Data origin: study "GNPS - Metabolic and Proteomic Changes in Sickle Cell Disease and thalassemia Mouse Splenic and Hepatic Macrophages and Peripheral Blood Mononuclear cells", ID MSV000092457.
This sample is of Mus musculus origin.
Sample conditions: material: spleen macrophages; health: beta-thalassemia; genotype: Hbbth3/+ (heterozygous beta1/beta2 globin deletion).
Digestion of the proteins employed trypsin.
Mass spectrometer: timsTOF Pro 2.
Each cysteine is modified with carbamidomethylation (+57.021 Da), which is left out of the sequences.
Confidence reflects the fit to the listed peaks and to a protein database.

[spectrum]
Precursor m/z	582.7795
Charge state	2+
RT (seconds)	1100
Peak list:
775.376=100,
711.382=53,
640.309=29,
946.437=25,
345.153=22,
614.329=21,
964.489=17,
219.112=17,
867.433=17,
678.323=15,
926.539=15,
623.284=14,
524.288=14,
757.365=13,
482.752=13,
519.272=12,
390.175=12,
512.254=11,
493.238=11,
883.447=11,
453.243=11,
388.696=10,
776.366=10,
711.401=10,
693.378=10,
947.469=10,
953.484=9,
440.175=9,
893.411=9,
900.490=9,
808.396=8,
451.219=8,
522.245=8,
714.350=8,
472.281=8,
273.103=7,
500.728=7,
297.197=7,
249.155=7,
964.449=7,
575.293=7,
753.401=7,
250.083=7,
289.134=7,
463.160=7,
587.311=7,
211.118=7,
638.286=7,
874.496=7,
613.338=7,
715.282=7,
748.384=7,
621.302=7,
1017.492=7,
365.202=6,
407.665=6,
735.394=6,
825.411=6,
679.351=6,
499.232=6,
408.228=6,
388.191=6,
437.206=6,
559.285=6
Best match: FAGNPPM(ox)TWK
ID confidence: probable
Modifications: oxidation on M7 | Molecular formula: C54H77N13O14S | Monoisotopic mass: 1163.5434 Da | Mass error: +0.9 ppm | Cleavages seen: 3 of 9 | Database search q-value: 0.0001 | Protein match: NADPH oxidase 2 (Cybb, Q61093) | Residues: 262-271 | Order taken from the database: F1-A2, G3-N4, P6-K10
What each peak is:
678.323 → y5+
775.376 → y6+
388.191 → y6++
946.437 → y8+
219.112 → b2+
390.175 → b4+
614.329 → y5-CH4SO+
711.382 → y6-CH4SO+
757.365 → y6-H2O+
953.484 → y9-CH4SO+
500.728 → y9-NH3++
Probably mixed in: SNPNIQAFM(ox)K/2 at m/z 583.28, with y4+ 512.254, y5+ 640.309, y7+ 867.433, y8+ 964.489